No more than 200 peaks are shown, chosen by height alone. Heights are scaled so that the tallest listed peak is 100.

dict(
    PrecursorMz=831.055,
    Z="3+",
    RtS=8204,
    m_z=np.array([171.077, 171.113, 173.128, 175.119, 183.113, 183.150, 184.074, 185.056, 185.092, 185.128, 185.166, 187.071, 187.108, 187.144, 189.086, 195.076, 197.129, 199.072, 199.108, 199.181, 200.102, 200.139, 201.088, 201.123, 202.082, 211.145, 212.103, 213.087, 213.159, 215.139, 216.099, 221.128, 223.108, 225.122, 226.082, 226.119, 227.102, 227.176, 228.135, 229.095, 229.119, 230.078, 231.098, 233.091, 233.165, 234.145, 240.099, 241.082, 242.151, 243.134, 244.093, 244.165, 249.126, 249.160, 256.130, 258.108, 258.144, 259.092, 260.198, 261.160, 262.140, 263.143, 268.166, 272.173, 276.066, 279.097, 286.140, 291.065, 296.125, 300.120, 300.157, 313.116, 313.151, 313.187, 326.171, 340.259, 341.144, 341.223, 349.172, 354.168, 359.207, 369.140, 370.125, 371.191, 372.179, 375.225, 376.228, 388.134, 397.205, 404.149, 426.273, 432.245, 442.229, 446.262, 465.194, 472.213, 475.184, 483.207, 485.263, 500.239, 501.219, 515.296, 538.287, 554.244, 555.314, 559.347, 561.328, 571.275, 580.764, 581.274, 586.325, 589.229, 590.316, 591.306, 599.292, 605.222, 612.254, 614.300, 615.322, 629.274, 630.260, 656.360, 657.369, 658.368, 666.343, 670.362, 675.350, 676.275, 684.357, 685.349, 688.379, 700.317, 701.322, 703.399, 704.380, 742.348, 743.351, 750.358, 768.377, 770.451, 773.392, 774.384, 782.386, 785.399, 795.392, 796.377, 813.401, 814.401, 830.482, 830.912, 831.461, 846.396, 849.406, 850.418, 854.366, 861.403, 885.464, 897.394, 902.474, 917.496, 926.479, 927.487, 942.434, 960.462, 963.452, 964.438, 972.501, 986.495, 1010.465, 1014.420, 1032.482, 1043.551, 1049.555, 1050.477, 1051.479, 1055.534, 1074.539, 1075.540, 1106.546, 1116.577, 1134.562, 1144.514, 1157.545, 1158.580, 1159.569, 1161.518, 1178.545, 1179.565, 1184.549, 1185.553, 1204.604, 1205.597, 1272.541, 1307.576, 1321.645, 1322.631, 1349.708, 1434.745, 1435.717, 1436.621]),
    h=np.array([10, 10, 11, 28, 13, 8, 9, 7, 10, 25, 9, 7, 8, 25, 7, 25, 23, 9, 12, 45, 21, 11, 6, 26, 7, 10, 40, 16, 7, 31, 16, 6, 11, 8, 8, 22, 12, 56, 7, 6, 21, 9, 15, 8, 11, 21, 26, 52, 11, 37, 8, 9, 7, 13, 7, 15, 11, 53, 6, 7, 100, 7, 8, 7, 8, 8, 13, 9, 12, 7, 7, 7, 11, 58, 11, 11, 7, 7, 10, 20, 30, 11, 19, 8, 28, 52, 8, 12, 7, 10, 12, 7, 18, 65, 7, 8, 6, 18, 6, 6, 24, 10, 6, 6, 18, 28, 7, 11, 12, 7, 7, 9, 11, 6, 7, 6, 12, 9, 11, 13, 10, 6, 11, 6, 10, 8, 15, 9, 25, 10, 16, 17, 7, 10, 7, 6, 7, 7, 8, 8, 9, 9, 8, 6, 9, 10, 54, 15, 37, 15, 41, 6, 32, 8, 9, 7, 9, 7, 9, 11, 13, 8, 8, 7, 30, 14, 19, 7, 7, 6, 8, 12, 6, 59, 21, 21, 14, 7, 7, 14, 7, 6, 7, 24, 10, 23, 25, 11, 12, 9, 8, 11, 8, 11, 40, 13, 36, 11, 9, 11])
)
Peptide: IAQLEEELEEEQSN(deam)C(cam)ELAIDK, 90%
Modified residues: deamidation on N14 and carbamidomethylation on C15
Theoretical neutral mass: 2490.1319 Da
Cleavages seen: 16 of 20
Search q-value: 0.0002
From protein: Myosin-11 (nmy-1, Q20641)
Protein positions: 1732-1752
Order not fixed by the main ion series: I1-A2, N14-E16, D20-K21
Peak identities: y2 262.140, y3 375.225, y4 446.262, y5 559.347, y8 963.452, y9 1050.477, y10 1178.545, y11 1307.576, y12 1436.621, b2 185.128, b3 313.187, b4 426.273, b5 555.314, b6 684.357, b7 813.401, b8 926.479, b9 1055.534, y10-NH3 1161.518, y10-H2O++ 580.764, b5-NH3 538.287, b6-H2O 666.343, b7-H2O 795.392, b7-NH3 796.377, a6 656.360, a7 785.399, int(AID) 300.157, int(LEE-H2O) 354.168, int(EEE-H2O) 370.125, int(QLE) 371.191, int(LEE) 372.179, int(EEE) 388.134, int(AQLE) 442.229, int(QLEE) 500.239, int(LEEE) 501.219, y2 isotope 263.143, y3 isotope 376.228, b7 isotope 814.401, b8 isotope 927.487, y9 isotope 1051.479

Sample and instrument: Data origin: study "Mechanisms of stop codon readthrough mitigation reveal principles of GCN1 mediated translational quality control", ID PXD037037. Species listed for the study: Caenorhabditis elegans and Homo sapiens. Cleaved with trypsin. MS instrument: Q Exactive HF | fragmentation: HCD.